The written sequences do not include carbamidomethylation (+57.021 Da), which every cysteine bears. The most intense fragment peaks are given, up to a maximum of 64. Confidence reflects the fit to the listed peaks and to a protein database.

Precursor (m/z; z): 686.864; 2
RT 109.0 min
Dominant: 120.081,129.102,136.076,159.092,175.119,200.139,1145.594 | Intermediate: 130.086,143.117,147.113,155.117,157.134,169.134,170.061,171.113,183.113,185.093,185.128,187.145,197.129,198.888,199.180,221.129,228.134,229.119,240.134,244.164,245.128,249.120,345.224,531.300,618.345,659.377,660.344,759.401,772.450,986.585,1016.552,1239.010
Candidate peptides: {"NIEGTVVEIGWR": 0.99}
Molecular formula: C61H97N17O19 | Calculated monoisotopic mass: 1371.7147 Da | Explained intensity: 33% | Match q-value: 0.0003 | From protein: Mechanosensitive ion channel protein (PMI2164, B4F1N2) | Species: Proteus mirabilis | Neutral mass: 1371.713 Da | Residues whose order the peaks leave open: N1-I2, G4-V7, I9-W11
Fragment annotation:
175.119: y1
531.300: y4
660.344: y5
1016.552: y9
1145.594: y10
228.134: b2
200.139: a2
159.092: imm(W)

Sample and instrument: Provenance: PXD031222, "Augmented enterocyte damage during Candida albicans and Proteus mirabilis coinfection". The study's record names Candida albicans and Proteus mirabilis HI4320. Sample details: strain: HI4320; medium: KBM cell culture medium; treatment: none (unconditioned medium); time: 5 h. Cleavage enzyme: trypsin. Note that the instrument was Q Exactive HF.